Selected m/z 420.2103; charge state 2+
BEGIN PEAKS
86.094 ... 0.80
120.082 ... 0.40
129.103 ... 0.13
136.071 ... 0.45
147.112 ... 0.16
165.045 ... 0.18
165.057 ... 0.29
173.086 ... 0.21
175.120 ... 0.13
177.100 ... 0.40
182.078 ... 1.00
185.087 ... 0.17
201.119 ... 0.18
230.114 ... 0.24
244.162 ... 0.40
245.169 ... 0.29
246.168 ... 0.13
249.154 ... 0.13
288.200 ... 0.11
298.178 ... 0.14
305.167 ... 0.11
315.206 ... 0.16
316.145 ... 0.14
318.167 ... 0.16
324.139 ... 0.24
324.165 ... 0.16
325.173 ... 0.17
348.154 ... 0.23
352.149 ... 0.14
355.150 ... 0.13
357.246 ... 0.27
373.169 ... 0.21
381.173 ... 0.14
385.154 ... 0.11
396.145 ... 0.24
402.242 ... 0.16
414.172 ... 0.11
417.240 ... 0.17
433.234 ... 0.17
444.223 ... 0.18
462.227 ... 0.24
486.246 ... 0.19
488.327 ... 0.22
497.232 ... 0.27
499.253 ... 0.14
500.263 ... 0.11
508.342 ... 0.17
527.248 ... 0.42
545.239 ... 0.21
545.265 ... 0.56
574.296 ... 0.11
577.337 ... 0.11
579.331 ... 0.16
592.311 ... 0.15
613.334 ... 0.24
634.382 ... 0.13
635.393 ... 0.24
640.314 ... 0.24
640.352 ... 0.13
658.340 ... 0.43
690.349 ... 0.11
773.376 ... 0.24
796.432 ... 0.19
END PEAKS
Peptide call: TAGLSDLY, fairly high
Modified residues: none; Formula: C37H58N8O14; Theoretical neutral mass: 838.4072 Da; Error: -1.4 ppm; Intensity explained: 27%; Protein match: Tumor susceptibility gene 101 protein (TSG101, Q99816); Protein's organism: Homo sapiens; Order taken from the database: T1-G3, S5-D6
Annotated peaks:
86.094 L/I immonium
182.078 y1
230.114 b3
373.169 GLSD internal
497.232 y4
527.248 b6-H2O
545.265 b6
658.340 b7

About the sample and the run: The material is from Homo sapiens. Protein digestion was performed with trypsin. The peptides were measured on TripleTOF 5600.